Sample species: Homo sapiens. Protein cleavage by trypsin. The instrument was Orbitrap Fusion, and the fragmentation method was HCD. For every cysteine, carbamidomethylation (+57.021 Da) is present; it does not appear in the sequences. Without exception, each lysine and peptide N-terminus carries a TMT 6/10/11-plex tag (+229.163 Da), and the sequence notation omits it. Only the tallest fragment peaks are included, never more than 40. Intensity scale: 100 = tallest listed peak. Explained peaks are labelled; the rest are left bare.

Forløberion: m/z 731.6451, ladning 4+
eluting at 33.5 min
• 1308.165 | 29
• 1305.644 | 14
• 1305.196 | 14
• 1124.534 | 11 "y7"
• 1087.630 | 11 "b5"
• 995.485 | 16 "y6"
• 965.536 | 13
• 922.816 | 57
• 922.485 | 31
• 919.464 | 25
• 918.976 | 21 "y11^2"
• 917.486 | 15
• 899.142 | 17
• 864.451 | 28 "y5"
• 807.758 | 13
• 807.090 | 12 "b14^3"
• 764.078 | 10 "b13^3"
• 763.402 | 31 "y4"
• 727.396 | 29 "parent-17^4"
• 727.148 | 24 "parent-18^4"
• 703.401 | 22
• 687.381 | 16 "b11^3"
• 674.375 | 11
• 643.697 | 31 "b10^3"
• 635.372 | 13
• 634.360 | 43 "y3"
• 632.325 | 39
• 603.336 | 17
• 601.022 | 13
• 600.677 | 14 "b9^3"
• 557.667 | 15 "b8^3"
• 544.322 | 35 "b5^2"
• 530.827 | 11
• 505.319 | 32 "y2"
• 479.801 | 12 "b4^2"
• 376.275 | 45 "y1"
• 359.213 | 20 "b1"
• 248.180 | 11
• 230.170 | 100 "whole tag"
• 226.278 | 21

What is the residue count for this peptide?
Length: 16 residues.

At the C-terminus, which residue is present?
Residue: lysine (K).

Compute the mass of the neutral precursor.
It comes to 2922.551 Da, via (m/z − 1.00728) × 4.

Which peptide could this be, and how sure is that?
EIKEEPKEEEMTEEEK
Match confidence: 99%
Runners-up: none